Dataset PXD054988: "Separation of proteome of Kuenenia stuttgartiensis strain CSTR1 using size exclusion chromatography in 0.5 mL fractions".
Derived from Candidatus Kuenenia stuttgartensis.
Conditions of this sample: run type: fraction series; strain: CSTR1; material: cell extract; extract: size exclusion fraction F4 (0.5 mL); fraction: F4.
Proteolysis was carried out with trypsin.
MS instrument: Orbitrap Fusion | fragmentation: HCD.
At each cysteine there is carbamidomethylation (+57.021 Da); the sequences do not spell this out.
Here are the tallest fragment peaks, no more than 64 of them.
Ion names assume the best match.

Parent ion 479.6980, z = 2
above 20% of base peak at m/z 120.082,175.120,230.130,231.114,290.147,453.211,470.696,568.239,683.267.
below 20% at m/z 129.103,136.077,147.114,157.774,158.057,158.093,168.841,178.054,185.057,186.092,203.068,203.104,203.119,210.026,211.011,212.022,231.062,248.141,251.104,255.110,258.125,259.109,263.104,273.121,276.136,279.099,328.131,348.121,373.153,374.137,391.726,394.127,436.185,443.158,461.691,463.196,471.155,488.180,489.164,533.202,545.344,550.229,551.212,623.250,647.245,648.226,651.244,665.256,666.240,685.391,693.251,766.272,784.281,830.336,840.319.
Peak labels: y5 at 683.267, y3 at 453.211, prec-H2O++ at 470.696, y1 at 175.120, y4 at 568.239, imm(F) at 120.082, y2 at 290.147, b2-NH3 at 259.109, b4-H2O at 488.180, y6 at 830.336, y5-H2O at 665.256, imm(Y) at 136.077, a2 at 248.141, b2-H2O at 258.125, b3-H2O at 373.153, y2-NH3 at 273.121, b6-H2O at 766.272, b3-NH3 at 374.137, int. DD at 231.062, y1-NH3 at 158.093, y4-H2O at 550.229, y3-NH3 at 436.185, b5-H2O at 651.244, int. DD-CO at 203.068, int. DY at 279.099, y5-NH3 at 666.240, int. DY-CO at 251.104, y4-NH3 at 551.212, b4-NH3 at 489.164, b6 at 784.281, int. DDY at 394.127, int. FD at 263.104, b2 at 276.136
Candidates, best first:
#1 QFDDYDR - very strong
Modified residues: none | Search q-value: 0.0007